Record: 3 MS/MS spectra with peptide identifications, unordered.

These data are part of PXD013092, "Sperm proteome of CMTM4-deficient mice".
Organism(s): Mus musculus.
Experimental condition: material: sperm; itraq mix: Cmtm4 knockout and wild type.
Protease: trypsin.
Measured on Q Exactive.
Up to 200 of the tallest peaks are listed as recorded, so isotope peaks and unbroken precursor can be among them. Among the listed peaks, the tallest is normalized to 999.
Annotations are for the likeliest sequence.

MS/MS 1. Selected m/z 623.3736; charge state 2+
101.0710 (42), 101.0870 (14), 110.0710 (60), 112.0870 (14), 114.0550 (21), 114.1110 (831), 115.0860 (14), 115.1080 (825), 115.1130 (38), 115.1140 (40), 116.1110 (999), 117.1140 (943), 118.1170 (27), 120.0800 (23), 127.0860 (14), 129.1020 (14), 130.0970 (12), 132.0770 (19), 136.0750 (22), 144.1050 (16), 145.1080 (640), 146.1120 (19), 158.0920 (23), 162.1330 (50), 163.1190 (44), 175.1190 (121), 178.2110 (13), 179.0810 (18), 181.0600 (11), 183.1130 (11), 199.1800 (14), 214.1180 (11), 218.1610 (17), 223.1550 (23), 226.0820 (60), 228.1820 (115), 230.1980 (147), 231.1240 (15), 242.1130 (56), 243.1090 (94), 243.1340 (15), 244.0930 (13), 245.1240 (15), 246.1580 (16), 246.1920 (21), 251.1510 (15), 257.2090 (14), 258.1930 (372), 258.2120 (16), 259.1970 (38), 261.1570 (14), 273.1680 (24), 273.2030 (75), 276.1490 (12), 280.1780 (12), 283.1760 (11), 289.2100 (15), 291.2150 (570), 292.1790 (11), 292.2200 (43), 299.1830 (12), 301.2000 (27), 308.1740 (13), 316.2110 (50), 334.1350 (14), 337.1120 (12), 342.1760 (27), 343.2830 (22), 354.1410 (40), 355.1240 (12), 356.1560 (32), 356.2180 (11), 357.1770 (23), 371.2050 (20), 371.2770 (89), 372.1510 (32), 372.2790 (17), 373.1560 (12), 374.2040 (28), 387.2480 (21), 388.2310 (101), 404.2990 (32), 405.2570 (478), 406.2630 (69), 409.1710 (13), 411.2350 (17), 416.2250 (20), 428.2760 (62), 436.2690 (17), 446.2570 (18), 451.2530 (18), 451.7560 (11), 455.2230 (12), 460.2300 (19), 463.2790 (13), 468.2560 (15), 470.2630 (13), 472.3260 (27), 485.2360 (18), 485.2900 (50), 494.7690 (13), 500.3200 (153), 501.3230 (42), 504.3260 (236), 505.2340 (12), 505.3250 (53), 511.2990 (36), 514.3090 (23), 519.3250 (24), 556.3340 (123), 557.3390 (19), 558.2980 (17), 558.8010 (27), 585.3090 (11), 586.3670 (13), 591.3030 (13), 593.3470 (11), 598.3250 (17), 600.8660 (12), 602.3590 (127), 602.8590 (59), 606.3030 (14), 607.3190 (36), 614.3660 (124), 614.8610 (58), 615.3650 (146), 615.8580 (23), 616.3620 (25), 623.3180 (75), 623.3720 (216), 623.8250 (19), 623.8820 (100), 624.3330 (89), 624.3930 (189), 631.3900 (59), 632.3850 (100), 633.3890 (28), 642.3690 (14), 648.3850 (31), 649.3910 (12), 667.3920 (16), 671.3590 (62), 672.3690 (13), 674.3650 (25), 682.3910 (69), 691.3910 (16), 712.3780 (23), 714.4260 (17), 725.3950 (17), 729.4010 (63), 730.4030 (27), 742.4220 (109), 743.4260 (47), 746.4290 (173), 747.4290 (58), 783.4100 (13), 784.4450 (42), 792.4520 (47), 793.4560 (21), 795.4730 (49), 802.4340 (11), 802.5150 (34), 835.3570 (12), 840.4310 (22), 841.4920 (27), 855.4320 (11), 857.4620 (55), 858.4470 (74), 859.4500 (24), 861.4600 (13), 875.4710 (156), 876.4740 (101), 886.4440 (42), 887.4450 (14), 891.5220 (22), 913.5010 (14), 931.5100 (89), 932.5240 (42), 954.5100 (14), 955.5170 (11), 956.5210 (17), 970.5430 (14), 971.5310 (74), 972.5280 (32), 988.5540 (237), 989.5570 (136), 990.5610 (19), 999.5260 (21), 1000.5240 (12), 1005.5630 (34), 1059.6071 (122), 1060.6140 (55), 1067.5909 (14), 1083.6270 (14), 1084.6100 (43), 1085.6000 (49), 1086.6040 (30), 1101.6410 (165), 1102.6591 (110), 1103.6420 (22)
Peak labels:
mz,ion
291.2150,y1 +K[iTRAQ4plex]
405.2570,y2 +N
504.3260,y3 +V
632.3850,y4 +Q
746.4290,y5 +N
875.4710,y6 +E
988.5540,y7 +I
258.1930,b1 +[iTRAQ4plex]-I
371.2770,b2 +I
500.3200,b3 +E
614.3660,b4 +N
742.4220,b5 +Q
841.4920,b6 +V
273.2030,y1-18
387.2480,y2-18
388.2310,y2-17
729.4010,y5-17
857.4620,y6-18
858.4470,y6-17
970.5430,y7-18
971.5310,y7-17
725.3950,b5-17
230.1980,a1
343.2830,a2
472.3260,a3
586.3670,a4
714.4260,a5
623.3720,precursor^2+
214.1180,int. VN
226.0820,int. EN-18
243.1090,int. NQ
243.1340,int. IE
244.0930,int. EN
342.1760,int. NQV
354.1410,int. ENQ-18
357.1770,int. IEN
372.1510,int. ENQ
485.2360,int. IENQ
101.0710,immonium Q
145.1080,whole tag
114.1110,tag reporter
115.1080,tag reporter
115.1130,tag reporter
115.1140,tag reporter
116.1110,tag reporter
117.1140,tag reporter
118.1170,tag reporter 13C
146.1120,whole tag 13C
259.1970,b1 13C
292.2200,y1 13C
372.2790,b2 13C
373.1560,int. ENQ 13C
406.2630,y2 13C
501.3230,b3 13C
505.3250,y3 13C
633.3890,y4 13C
730.4030,y5-17 13C
743.4260,b5 13C
747.4290,y5 13C
859.4500,y6-17 13C
876.4740,y6 13C
972.5280,y7-17 13C
989.5570,y7 13C
990.5610,y7 13C2
Top hit: [iTRAQ4plex]-IIENQVNK[iTRAQ4plex]
How sure: secure, 99%
Alternative assignments: -
Theoretical neutral mass: 1244.7332 Da
Error: -0.5 ppm
Matched intensity: 68%
Bond coverage: 7 of 7
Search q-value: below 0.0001
Measured neutral mass: 1244.733 Da

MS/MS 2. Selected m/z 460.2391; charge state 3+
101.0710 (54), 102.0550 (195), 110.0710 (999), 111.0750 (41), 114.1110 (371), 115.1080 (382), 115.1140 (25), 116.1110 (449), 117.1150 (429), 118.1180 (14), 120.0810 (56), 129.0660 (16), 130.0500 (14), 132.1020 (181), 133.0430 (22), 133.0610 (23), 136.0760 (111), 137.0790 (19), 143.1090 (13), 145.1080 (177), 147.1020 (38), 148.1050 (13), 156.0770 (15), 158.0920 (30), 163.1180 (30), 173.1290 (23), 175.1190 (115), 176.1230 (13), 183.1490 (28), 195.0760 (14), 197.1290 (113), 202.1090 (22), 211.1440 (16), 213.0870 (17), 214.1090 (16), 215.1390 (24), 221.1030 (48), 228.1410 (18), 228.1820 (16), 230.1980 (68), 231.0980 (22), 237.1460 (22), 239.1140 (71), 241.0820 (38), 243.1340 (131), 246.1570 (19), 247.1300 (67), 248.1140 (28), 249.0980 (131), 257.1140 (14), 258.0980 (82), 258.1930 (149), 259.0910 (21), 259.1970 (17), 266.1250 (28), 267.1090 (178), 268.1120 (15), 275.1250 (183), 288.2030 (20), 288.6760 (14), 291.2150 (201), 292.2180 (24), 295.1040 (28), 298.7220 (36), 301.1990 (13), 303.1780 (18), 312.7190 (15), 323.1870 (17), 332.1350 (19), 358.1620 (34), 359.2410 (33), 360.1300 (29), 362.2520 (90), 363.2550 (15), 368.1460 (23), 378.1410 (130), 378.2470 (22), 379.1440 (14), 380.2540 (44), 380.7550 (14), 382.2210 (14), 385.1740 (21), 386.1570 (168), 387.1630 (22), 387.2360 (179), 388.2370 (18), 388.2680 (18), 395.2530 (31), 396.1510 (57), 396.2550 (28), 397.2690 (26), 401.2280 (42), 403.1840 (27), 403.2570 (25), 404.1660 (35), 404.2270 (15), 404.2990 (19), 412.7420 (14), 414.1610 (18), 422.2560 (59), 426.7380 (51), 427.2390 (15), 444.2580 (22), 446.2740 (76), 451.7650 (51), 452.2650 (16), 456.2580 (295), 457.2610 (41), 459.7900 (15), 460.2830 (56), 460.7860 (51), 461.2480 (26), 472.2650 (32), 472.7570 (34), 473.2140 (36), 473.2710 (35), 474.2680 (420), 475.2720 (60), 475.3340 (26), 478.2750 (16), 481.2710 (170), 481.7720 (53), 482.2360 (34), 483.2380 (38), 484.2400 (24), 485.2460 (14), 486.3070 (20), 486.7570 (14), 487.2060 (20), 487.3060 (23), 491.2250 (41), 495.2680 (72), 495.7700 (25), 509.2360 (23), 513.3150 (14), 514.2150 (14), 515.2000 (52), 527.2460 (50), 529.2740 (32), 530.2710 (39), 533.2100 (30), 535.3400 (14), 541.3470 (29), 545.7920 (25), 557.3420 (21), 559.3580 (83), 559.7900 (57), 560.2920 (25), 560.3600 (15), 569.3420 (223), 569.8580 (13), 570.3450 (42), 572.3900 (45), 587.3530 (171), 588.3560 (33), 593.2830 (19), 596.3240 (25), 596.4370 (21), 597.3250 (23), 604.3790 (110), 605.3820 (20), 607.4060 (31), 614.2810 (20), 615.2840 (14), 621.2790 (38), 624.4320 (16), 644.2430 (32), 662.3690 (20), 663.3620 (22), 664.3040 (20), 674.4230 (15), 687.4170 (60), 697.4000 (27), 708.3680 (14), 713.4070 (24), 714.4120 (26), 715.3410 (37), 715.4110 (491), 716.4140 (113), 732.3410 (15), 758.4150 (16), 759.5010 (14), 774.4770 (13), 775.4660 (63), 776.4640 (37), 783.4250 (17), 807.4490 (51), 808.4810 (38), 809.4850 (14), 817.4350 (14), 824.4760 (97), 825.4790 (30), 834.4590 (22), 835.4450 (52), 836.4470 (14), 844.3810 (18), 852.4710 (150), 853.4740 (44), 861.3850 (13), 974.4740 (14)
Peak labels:
mz,ion
132.1020,y1 +L
527.2460,y4 +HEE
664.3040,y5 +H
258.1930,b1 +[iTRAQ4plex]-L
387.2360,b2 +E
474.2680,b3 +S
587.3530,b4 +L
715.4110,b5 +Q
852.4710,b6 +H
426.7380,b6^2+
495.2680,b7^2+ +H
559.7900,b8^2+ +E
243.1340,y2-18
509.2360,y4-18
974.4740,y8-18
456.2580,b3-18
569.3420,b4-18
697.4000,b5-18
834.4590,b6-18
835.4450,b6-17
486.7570,b7-17^2+
230.1980,a1
359.2410,a2
446.2740,a3
559.3580,a4
687.4170,a5
824.4760,a6
231.0980,int. EE-28
239.1140,int. HE-28
241.0820,int. EE-18
247.1300,int. HH-28
249.0980,int. HE-18
259.0910,int. EE
266.1250,int. QH
267.1090,int. HE
275.1250,int. HH
378.1410,int. HEE-18
386.1570,int. HHE-18
396.1510,int. HEE
403.1840,int. QHH
404.1660,int. HHE
533.2100,int. HHEE
101.0710,immonium Q
102.0550,immonium E
110.0710,immonium H
145.1080,whole tag
114.1110,tag reporter
115.1080,tag reporter
115.1140,tag reporter
116.1110,tag reporter
117.1150,tag reporter
111.0750,immonium H 13C
118.1180,tag reporter 13C
259.1970,b1 13C
268.1120,int. HE 13C
379.1440,int. HEE-18 13C
387.1630,int. HHE-18 13C
388.2370,b2 13C
427.2390,b6^2+ 13C
457.2610,b3-18 13C
475.2720,b3 13C
495.7700,b7^2+ 13C
560.2920,b8^2+ 13C
560.3600,a4 13C
570.3450,b4-18 13C
588.3560,b4 13C
716.4140,b5 13C
825.4790,a6 13C
836.4470,b6-17 13C
853.4740,b6 13C
Top hit: [iTRAQ4plex]-LESLQHHEEL
How sure: secure, 99%
Alternative assignments: -
Theoretical neutral mass: 1377.7010 Da
Error: -4.0 ppm
Matched intensity: 67%
Bond coverage: 9 of 9
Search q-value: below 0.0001
Measured neutral mass: 1377.695 Da

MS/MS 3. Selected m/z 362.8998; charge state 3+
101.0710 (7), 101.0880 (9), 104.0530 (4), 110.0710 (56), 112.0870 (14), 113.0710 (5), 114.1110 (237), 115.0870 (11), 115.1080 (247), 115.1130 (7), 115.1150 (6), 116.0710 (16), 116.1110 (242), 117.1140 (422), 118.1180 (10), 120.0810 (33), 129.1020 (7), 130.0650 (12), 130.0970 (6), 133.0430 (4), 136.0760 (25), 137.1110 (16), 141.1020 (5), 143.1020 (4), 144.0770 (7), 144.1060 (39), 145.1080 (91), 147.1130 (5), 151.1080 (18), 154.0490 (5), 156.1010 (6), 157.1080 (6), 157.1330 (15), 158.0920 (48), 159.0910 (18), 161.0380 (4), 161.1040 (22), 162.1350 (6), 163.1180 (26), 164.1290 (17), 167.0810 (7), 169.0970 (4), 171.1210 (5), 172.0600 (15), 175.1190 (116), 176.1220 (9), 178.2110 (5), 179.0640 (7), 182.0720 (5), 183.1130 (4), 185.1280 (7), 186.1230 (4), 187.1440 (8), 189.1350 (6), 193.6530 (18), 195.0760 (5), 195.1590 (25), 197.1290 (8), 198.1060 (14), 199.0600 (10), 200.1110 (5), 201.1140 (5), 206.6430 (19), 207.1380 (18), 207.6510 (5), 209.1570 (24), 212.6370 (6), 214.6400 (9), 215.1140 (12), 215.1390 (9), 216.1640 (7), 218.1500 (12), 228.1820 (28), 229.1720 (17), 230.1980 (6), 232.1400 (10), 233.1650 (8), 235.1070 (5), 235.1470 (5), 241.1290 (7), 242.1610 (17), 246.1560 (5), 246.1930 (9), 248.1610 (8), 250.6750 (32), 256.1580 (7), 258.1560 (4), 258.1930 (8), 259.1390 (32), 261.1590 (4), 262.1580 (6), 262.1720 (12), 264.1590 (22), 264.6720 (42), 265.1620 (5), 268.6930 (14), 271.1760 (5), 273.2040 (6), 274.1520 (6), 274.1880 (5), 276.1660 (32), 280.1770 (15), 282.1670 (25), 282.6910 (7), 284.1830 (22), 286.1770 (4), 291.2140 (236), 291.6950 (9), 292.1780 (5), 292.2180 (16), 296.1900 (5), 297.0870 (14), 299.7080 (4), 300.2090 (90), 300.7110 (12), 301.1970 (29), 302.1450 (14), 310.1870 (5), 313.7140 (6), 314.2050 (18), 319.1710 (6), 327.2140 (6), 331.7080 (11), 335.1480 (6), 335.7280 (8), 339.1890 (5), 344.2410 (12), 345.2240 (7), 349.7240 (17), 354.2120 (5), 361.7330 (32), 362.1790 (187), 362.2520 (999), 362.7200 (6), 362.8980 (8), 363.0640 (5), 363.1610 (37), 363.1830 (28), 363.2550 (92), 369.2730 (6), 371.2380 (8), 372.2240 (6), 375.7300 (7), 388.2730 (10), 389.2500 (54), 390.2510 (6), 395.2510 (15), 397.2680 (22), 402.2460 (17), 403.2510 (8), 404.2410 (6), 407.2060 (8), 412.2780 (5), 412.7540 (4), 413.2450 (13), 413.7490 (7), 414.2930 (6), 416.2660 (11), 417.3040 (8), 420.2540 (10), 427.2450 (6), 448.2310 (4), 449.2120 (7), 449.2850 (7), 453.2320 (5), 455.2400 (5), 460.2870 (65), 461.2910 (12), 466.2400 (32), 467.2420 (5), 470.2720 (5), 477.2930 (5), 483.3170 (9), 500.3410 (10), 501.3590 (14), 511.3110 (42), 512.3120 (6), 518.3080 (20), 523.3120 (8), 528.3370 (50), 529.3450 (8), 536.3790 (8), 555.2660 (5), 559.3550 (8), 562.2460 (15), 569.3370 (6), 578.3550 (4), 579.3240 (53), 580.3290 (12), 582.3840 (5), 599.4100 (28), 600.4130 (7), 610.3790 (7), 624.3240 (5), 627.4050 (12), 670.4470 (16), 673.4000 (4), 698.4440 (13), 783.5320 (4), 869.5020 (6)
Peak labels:
mz,ion
175.1190,y1 +R
276.1660,y2 +T
389.2500,y3 +L
460.2870,y4 +A
559.3550,y5 +V
673.4000,y6 +N
151.1080,b1^2+ +[iTRAQ4plex]-R
414.2930,b2 +L
207.6510,b2^2+
528.3370,b3 +N
264.6720,b3^2+
627.4050,b4 +V
314.2050,b4^2+
698.4440,b5 +A
349.7240,b5^2+
157.1080,y1-18
158.0920,y1-17
258.1560,y2-18
259.1390,y2-17
371.2380,y3-18
372.2240,y3-17
186.1230,y3-18^2+
271.1760,y5-18^2+
397.2680,b2-17
511.3110,b3-17
256.1580,b3-17^2+
610.3790,b4-17
500.3410,a3
599.4100,a4
670.4470,a5
362.8980,precursor^3+
286.1770,int. ALT
112.0870,immonium R-17
145.1080,whole tag
114.1110,tag reporter
115.1080,tag reporter
115.1130,tag reporter
115.1150,tag reporter
116.1110,tag reporter
117.1140,tag reporter
118.1180,tag reporter 13C
176.1220,y1 13C
390.2510,y3 13C
461.2910,y4 13C
512.3120,b3-17 13C
529.3450,b3 13C
600.4130,a4 13C
Top hit: [iTRAQ4plex]-RLNVALTR
How sure: secure, 99%
Alternative assignments: -
Theoretical neutral mass: 1085.6791 Da
Error: -1.4 ppm
Matched intensity: 38%
Bond coverage: 7 of 7
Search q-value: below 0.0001
Measured neutral mass: 1085.678 Da